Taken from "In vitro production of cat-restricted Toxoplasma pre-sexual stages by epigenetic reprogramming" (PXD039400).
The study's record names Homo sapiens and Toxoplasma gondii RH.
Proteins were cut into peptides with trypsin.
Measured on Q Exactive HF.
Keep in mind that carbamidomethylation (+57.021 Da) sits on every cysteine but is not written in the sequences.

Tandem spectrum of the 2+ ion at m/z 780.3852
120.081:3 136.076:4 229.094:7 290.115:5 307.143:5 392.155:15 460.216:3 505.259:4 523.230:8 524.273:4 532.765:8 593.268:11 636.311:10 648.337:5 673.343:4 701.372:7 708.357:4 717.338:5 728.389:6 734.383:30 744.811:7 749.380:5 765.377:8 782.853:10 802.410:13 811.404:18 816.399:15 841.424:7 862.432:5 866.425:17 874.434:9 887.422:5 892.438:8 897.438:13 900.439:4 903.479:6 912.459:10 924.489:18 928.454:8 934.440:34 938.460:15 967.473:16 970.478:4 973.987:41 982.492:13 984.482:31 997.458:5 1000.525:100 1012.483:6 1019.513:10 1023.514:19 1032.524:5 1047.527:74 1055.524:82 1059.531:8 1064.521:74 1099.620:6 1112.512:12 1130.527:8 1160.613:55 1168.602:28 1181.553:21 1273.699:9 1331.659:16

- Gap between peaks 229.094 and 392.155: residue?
  That is a gap of 163.061, so it matches tyrosine (Y) (residue mass 163.063).

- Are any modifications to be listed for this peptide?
  Negative.

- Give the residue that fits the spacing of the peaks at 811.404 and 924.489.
  A difference of 113.085 is observed; it matches leucine or isoleucine (L/I), residue mass 113.084.

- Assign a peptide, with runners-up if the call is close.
  NNYIMLYDLICK, probability 0.99

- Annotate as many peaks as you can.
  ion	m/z
y8+	1055.524
y9+	1168.602
y7+	924.489
y6+	811.404
y10+	1331.659
b3+	392.155
b2+	229.094
y2+	307.143
y2-NH3+	290.115
b6+	749.380
y5+	648.337
imm. Y	136.076
Likely co-fragmented peptide: TEHPQPPFLLLPTTGCLM[Oxidation]IR, charge 3, m/z 779.74; its peaks: b5+ 593.268, y5+ 708.357, y6+ 765.377, y7+ 866.425, b8+ 934.440, y8+ 967.473, b9+ 1047.527, y9+ 1064.521, b10+ 1160.613, b11+ 1273.699